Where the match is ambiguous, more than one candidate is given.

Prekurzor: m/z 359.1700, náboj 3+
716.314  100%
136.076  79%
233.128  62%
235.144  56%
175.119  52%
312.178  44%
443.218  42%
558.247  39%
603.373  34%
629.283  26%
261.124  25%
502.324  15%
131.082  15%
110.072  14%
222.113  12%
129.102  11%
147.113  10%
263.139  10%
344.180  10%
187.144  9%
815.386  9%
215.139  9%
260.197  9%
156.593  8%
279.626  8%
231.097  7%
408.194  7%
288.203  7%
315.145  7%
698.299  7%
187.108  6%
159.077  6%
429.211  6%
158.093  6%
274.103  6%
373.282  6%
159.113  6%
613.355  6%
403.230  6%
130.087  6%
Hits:
- PYVSADMHR (0.99)
PTMs: none | Calculated mass: 1074.4917 Da | Precursor mass error: -3.2 ppm | Intensity explained: 82% | Bond coverage: 7 of 8 | Protein: COP9 signalosome complex subunit 1 (GPS1, Q13098) | Protein's organism: Homo sapiens | Observed mass: 1074.488 Da
Annotated peaks:
110.072,imm(H)
131.082,int SA-CO
136.076,imm(Y)
156.593,y2++
158.093,y1-NH3+
159.077,int SA
159.113,int VS-CO
175.119,y1+
187.108,int VS
222.113,y3++
233.128,a2+
235.144,int YV-CO
261.124,b2+
263.139,int YV
274.103,int SAD
279.626,y4++
312.178,y2+
315.145,y5++
408.194,y7++
429.211,b4-H2O+
443.218,y3+
558.247,y4+
629.283,y5+
698.299,y6-H2O+
716.314,y6+
815.386,y7+

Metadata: In terms of species, the sample is from Homo sapiens. Fragmentation mode: HCD.